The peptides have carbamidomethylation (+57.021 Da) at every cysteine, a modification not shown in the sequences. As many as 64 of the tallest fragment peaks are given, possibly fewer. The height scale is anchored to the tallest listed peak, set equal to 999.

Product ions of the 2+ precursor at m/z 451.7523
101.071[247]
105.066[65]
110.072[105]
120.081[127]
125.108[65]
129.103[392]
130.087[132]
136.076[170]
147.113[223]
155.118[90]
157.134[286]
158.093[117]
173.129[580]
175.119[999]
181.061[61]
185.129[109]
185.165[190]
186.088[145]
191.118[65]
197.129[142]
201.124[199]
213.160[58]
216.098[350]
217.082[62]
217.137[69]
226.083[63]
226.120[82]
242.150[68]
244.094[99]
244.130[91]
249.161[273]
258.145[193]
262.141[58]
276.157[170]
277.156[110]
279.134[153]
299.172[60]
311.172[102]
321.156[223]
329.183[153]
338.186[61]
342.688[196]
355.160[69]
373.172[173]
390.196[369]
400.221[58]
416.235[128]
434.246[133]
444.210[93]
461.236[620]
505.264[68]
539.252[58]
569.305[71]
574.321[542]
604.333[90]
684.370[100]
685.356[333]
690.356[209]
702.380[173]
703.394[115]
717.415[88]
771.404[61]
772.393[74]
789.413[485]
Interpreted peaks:
- y1, 147.113
- y2, 276.157
- y3, 390.196
- y4, 461.236
- y5, 574.321
- y6, 702.380
- y7, 789.413
- b2, 201.124
- b3, 329.183
- y1-H2O, 129.103
- y1-NH3, 130.087
- y2-H2O, 258.145
- y3-NH3, 373.172
- y4-NH3, 444.210
- y6-H2O, 684.370
- y6-NH3, 685.356
- y6-H2O++, 342.688
- y7-H2O, 771.404
- y7-NH3, 772.393
- b3-H2O, 311.172
- a2, 173.129
- int(LA-CO), 157.134
- int(AN-CO), 158.093
- int(LA), 185.129
- int(AN), 186.088
- int(SQ), 216.098
- int(NE-H2O), 226.083
- int(QL), 242.150
- int(NE), 244.094
- int(LAN), 299.172
- int(SQLA), 400.221
- imm. Q, 101.071
Interpretation: LSQLANEK 99%
Theoretical neutral mass: 901.4869 Da
Error: +3.5 ppm
Matched intensity: 62%
Cleavages seen: 7 of 7
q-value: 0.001
Measured neutral mass: 901.490 Da

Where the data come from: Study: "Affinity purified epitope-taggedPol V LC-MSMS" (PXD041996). Species: Arabidopsis thaliana. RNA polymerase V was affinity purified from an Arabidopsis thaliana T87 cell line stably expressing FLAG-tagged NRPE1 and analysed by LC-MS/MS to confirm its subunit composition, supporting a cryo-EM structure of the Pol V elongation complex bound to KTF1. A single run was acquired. Conditions of this sample: strain: T87 cell line; material: cultured cells; genotype: stably expressing 3xFLAG-10xHis-NRPE1 and GFP; extract: anti-FLAG affinity purified Pol V complex; medium: JPL3 medium. The proteins had been digested by trypsin. For these measurements the instrument was Q Exactive and fragmentation was done by HCD.